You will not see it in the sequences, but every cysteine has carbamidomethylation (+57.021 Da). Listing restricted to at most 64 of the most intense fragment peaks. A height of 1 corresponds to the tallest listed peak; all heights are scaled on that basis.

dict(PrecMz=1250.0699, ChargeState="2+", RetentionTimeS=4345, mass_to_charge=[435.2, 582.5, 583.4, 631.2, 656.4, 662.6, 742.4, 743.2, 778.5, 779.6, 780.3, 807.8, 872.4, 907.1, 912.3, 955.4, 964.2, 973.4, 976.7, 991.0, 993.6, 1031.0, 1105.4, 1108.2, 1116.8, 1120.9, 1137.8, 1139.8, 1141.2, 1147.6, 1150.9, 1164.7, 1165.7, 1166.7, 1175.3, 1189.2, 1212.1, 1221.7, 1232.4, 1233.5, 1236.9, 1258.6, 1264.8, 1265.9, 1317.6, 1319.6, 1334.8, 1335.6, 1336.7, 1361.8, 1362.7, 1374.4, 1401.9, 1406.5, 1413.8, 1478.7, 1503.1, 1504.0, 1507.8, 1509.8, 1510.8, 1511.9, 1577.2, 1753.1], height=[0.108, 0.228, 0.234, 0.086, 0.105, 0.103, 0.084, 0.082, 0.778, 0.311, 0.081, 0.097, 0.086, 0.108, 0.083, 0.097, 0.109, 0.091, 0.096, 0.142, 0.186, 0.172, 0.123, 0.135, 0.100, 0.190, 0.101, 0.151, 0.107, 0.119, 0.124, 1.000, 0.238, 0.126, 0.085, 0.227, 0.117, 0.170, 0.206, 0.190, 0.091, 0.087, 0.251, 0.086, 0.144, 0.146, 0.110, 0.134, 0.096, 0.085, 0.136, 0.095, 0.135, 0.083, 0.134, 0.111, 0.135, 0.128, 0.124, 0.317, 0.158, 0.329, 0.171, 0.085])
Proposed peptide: FYTDEGNYDMVGNNTPVFFIR
Estimated probability: 90%
Lower-ranked matches: none
Molecular formula: C114H159N27O35S | Calculated monoisotopic mass: 2498.1213 Da | From protein: Catalase (H641_01728, U1GMU8) | Protein positions: 117-137 | Neutral mass: 2498.125 Da
Assigned peaks: {"1164.7": "y10+", "778.5": "y6+", "1509.8": "y13+", "779.6": "y6+ M+1", "1165.7": "y10+ M+1", "582.5": "y4+", "993.6": "y8+", "1510.8": "y13+ M+1", "1317.6": "b11-H2O+", "1335.6": "b11+", "1105.4": "b9+", "1147.6": "y10-NH3+", "435.2": "y3+", "656.4": "b5+", "1336.7": "b11+ M+1", "973.4": "b8-NH3+"}

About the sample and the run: Organism of origin: Cutibacterium granulosum DSM 20700. Digestion was done with trypsin. Acquisition: CID on Orbitrap Fusion Lumos. Expect fragment mass errors of up to 0.5 m/z.